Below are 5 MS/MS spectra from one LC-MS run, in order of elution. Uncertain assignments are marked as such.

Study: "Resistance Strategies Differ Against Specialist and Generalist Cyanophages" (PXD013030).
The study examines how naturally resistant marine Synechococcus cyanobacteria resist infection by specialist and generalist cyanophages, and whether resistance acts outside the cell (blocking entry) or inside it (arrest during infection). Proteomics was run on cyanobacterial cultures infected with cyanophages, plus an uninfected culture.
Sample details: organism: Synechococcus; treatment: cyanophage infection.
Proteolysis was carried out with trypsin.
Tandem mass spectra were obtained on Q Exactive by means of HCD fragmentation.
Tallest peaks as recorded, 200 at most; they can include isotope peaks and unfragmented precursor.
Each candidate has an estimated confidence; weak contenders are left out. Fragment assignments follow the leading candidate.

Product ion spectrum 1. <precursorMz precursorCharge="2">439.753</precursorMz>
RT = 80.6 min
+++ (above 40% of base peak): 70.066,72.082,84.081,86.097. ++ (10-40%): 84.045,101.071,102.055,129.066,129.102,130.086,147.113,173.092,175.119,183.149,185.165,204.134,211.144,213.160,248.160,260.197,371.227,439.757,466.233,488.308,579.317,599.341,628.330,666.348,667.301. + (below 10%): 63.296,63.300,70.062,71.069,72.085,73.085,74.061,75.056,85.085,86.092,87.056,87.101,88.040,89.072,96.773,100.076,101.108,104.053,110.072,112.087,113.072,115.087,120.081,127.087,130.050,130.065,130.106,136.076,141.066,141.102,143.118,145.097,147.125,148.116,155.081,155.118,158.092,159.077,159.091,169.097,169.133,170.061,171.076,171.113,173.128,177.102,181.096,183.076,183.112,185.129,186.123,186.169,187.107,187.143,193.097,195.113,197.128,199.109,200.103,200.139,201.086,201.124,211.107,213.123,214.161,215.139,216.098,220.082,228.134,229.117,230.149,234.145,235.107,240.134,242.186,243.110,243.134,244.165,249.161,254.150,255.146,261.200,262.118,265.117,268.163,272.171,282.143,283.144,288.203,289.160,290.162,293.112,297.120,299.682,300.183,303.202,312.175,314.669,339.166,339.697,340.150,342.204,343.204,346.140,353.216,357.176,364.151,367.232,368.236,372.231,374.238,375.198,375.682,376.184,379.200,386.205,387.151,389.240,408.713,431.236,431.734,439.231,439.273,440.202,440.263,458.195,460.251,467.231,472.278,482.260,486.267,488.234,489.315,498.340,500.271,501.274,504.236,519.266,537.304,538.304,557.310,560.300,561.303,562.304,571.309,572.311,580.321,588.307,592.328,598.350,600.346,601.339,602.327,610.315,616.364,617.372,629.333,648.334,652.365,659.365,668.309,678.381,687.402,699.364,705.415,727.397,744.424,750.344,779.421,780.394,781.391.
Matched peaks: [(147.113, "y1"), (537.304, "y4"), (666.348, "y5"), (779.421, "y6"), (213.160, "b2"), (342.204, "b3"), (129.102, "y1-H2O"), (130.086, "y1-NH3"), (648.334, "y5-H2O"), (185.165, "a2"), (431.236, "prec-NH3++"), (339.166, "int. ELN-H2O"), (357.176, "int. ELN"), (72.082, "imm. V"), (84.045, "imm. E-H2O"), (84.081, "imm. K-NH3"), (86.097, "imm. L/I"), (87.056, "imm. N"), (101.108, "imm. K"), (102.055, "imm. E"), (136.076, "imm. Y"), (73.085, "imm. V M+1"), (85.085, "imm. K-NH3 M+1"), (87.101, "imm. L/I M+1"), (148.116, "y1 M+1"), (186.169, "a2 M+1"), (214.161, "b2 M+1"), (538.304, "y4 M+1")]
Assignment: VIELNYK - low, 45%
Observed mass: 877.491 Da

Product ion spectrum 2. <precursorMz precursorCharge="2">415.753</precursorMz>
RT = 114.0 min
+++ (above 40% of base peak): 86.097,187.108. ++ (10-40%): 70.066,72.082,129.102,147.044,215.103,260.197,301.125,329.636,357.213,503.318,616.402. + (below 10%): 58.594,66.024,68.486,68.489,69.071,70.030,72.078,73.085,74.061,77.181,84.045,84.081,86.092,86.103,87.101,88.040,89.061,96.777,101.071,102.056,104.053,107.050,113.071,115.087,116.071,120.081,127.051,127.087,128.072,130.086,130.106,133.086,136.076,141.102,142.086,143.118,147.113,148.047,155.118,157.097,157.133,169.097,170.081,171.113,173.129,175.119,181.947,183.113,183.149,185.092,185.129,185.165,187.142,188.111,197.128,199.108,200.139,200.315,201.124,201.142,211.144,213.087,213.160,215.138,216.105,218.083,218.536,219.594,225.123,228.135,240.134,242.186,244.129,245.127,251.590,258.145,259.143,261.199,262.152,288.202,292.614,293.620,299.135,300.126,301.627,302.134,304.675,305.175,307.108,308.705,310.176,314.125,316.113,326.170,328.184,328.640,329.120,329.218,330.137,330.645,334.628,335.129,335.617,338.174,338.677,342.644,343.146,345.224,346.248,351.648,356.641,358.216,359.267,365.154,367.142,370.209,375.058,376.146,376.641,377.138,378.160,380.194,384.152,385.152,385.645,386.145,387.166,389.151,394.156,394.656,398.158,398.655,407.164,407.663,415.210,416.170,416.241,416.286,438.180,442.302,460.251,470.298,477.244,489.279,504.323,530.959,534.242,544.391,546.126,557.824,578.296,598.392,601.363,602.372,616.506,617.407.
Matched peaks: [(147.113, "y1"), (260.197, "y2"), (359.267, "y3"), (503.318, "y5"), (616.402, "y6"), (308.705, "y6++"), (215.103, "b2"), (328.184, "b3"), (129.102, "y1-H2O"), (130.086, "y1-NH3"), (242.186, "y2-H2O"), (598.392, "y6-H2O"), (310.176, "b3-H2O"), (88.040, "a1"), (187.108, "a2"), (157.097, "int. GV"), (173.129, "int. IS-CO"), (183.113, "int. IS-H2O"), (185.165, "int. VI-CO"), (201.124, "int. IS"), (213.160, "int. VI"), (240.134, "int. ISG-H2O"), (244.129, "int. SGV"), (258.145, "int. ISG"), (357.213, "int. VISG"), (72.082, "imm. V"), (84.081, "imm. K-NH3"), (86.097, "imm. L/I"), (73.085, "imm. V M+1"), (87.101, "imm. L/I M+1"), (130.106, "y1-H2O M+1"), (188.111, "a2 M+1"), (216.105, "b2 M+1"), (261.199, "y2 M+1"), (358.216, "int. VISG M+1"), (504.323, "y5 M+1"), (617.407, "y6 M+1")]
Assignment: DVISGVIK - low, 40%
Observed mass: 829.491 Da

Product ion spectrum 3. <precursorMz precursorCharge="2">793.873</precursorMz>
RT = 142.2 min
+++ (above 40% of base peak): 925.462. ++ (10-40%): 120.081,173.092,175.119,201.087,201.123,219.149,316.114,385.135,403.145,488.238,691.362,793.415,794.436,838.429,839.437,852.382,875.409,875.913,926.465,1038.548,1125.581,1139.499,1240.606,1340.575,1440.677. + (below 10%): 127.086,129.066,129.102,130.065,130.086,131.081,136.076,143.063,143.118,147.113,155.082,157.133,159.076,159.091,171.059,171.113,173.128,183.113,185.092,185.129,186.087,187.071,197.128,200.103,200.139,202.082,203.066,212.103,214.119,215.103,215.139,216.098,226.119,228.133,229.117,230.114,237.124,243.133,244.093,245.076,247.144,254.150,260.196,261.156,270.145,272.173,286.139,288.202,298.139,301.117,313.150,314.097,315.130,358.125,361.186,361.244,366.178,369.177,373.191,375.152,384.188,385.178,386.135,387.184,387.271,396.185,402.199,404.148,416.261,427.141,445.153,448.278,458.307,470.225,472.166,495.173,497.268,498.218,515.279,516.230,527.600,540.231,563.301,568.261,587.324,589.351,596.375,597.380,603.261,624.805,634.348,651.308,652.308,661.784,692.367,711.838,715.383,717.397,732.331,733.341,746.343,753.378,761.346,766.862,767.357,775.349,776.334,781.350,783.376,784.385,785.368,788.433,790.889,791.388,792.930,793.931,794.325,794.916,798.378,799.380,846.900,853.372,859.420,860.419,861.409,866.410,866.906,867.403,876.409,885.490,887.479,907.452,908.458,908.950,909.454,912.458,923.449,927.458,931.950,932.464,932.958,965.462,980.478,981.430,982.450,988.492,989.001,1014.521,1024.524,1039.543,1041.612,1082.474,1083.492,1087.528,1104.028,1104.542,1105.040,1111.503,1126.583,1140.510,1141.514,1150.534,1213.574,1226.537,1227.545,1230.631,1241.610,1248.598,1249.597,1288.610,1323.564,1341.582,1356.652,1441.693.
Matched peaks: no assignments
Assignment: none found
Observed mass: 1585.731 Da

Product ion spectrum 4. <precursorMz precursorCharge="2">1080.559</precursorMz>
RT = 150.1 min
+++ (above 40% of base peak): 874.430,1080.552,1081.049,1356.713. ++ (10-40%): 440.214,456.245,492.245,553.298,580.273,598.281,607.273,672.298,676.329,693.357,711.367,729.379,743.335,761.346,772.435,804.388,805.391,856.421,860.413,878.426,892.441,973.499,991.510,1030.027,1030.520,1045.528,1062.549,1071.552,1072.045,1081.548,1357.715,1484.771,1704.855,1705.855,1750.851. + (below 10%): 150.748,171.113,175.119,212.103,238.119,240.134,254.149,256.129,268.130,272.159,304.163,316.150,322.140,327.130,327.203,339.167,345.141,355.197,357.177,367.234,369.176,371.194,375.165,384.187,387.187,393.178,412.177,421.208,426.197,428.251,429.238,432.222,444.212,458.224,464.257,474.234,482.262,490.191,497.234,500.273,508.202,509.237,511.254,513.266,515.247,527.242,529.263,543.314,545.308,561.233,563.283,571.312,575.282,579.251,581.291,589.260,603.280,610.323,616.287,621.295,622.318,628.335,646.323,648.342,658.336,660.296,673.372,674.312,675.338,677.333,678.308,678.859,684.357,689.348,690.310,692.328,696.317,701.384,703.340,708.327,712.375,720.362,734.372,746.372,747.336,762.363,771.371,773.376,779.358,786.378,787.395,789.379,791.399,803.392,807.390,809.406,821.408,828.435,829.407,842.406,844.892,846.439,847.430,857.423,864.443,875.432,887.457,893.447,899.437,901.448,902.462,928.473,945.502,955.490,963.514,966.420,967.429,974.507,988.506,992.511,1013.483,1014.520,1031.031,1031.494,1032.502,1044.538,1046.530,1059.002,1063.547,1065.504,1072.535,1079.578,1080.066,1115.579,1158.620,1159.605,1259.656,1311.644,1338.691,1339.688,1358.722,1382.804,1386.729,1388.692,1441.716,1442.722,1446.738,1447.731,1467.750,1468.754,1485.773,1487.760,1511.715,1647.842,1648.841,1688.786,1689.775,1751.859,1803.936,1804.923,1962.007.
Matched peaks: no assignments
Assignment: unknown
Observed mass: 2159.103 Da

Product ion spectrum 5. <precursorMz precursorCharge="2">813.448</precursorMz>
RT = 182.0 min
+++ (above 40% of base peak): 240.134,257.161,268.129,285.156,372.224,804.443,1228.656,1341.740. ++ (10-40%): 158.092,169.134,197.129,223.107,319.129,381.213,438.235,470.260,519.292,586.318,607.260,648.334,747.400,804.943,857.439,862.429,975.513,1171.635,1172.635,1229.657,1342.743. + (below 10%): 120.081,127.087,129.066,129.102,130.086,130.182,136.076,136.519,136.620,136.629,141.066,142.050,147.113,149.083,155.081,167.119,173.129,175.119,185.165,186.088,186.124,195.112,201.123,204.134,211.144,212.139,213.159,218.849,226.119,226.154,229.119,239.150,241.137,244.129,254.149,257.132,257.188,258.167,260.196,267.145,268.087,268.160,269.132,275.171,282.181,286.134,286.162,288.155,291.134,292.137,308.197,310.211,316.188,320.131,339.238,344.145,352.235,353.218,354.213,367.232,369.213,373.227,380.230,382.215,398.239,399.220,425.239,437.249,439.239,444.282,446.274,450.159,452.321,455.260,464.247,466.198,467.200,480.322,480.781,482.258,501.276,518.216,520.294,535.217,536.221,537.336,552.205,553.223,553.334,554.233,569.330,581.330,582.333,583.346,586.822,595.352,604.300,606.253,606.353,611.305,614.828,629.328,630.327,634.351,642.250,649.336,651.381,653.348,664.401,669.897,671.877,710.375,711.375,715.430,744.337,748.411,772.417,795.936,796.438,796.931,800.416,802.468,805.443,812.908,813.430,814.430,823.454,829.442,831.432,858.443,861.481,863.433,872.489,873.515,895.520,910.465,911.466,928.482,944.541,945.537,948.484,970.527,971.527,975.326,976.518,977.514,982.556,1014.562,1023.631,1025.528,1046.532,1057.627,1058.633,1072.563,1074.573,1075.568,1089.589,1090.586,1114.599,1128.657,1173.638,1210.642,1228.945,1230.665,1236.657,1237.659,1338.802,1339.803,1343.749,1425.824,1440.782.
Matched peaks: no assignments
Assignment: none found
Observed mass: 1624.881 Da